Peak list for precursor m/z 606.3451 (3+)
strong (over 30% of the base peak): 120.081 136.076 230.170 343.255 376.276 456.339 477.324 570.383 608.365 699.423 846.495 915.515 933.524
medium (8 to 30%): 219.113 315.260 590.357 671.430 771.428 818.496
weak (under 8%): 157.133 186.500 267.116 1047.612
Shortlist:
  [TMT6plex]-LINEFSIYMTK[TMT6plex] - 99%
Modifications: a TMT 6/10/11-plex tag on the N-terminus and a TMT 6/10/11-plex tag on K11
Formula: C79[13C]8H139N15[15N]2O22S
Explained intensity: 96%
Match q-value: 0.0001
Residues whose order the peaks leave open: none
Annotation: 120.081: immonium F, 136.076: immonium Y, 230.170: cleaved tag, 315.260: a1, 343.255: b1, 376.276: y1, 456.339: b2, 477.324: y2, 570.383: b3, 590.357: y3-H2O, 608.365: y3, 671.430: a4, 699.423: b4, 771.428: y4, 818.496: a5, 846.495: b5, 915.515: b6-H2O, 933.524: b6

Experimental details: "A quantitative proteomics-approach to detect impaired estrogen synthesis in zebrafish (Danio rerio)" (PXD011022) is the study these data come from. The sample derives from Danio rerio. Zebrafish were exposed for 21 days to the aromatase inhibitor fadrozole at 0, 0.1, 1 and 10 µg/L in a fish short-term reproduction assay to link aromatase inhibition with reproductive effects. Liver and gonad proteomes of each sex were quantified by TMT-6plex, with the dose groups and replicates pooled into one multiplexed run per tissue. Sample details: material: liver; time: 21 days exposure. Digestion was done with trypsin. Recorded on Q Exactive.